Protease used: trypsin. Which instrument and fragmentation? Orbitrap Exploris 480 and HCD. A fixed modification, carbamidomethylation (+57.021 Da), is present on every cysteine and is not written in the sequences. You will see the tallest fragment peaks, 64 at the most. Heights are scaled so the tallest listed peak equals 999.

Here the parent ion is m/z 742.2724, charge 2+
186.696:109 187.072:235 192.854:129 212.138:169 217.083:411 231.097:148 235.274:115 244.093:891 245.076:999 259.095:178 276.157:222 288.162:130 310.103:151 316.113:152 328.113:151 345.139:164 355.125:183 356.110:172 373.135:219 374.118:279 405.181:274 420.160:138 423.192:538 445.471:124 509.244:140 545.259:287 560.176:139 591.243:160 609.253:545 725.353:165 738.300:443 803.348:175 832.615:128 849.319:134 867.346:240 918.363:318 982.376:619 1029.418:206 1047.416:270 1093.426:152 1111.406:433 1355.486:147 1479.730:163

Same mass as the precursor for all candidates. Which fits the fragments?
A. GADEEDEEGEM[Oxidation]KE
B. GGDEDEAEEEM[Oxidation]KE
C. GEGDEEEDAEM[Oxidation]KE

Selected: A, GADEEDEEGEM[Oxidation]KE. b and y ions that find a matching peak: 10 for A, 2 for B and 6 for C.

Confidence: 99%
Peak identities: 187.072: int. AD, 217.083: int. DE-CO, 231.097: int. EE-CO, 244.093: b3, 245.076: int. DE, 259.095: int. EE, 276.157: y2, 316.113: int. ADE, 345.139: a4, 355.125: b4-H2O, 356.110: int. DEE-H2O, 373.135: b4, 374.118: int. DEE, 405.181: y3-H2O, 423.192: y3, 545.259: y5-CH4SO, 591.243: y5-H2O, 609.253: y5, 738.300: y6, 803.348: y7-CH4SO, 849.319: y7-H2O, 867.346: y7, 982.376: y8, 1047.416: y9-CH4SO, 1111.406: y9, 1355.486: y11